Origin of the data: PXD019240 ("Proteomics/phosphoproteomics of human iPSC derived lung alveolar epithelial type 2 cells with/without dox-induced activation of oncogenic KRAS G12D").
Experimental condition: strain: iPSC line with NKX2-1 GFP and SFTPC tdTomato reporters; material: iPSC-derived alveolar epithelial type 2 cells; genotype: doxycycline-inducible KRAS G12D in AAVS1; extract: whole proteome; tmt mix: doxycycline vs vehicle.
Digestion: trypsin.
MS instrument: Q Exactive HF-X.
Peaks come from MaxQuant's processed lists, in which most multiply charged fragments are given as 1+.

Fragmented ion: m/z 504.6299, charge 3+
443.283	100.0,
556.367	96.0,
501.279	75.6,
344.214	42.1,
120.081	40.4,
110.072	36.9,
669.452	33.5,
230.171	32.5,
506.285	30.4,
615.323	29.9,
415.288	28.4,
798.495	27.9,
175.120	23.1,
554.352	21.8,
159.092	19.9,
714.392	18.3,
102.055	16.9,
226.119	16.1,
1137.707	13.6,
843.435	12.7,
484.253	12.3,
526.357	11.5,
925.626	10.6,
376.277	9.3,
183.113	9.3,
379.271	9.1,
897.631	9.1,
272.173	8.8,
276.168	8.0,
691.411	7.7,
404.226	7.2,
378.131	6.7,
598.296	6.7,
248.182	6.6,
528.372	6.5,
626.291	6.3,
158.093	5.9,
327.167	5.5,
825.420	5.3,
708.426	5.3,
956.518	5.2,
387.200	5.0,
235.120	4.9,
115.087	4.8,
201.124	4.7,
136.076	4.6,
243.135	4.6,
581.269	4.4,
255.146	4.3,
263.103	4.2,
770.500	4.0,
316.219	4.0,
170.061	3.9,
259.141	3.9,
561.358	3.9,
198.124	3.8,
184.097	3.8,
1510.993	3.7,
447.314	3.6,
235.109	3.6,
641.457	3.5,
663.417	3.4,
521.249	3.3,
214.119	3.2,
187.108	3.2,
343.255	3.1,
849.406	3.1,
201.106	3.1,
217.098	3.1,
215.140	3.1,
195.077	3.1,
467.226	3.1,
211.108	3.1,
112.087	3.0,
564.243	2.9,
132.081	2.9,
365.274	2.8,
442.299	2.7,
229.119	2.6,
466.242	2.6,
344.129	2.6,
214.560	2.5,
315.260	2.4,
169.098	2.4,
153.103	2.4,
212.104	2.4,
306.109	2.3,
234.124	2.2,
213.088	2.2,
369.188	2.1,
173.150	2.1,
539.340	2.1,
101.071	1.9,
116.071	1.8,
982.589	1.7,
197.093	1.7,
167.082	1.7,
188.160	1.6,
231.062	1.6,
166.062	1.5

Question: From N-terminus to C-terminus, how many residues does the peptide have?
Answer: Residue count: 11.

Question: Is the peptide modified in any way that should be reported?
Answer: Yes. To report: a TMT 6/10/11-plex tag on the N-terminus.

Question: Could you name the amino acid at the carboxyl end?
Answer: The residue is arginine (R).

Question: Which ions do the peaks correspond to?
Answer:
Imm-Q 101.071
Imm-E 102.055
Imm-R-NH3 112.087
y(1)-NH3 158.093
y(1) 175.120
internal PQ-CO 198.124
internal EV-CO 201.124
internal EV-H2O 211.108
internal NP 212.104
internal VN 214.119
internal IE-CO 215.140
internal PQ 226.119
internal EV 229.119
tag ion 230.171
internal IE 243.135
y(2)-NH3 259.141
y(2) 276.168
a(1) 316.219
internal PQT 327.167
b(1) 344.214
y(3)-NH3 387.200
y(3) 404.226
a(2) 415.288
b(2) 443.283
y(4)-NH3 484.253
y(4) 501.279
a(3) 528.372
b(3)-NH3 539.340
b(3) 556.367
y(5)-NH3 598.296
y(5) 615.323
a(4) 641.457
b(4) 669.452
y(6) 714.392
a(5) 770.500
b(5) 798.495
y(7)-H2O 825.420
y(7) 843.435
y(8) 956.518

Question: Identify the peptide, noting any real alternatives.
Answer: [+229.1629]-NVLIEVNPQTR - high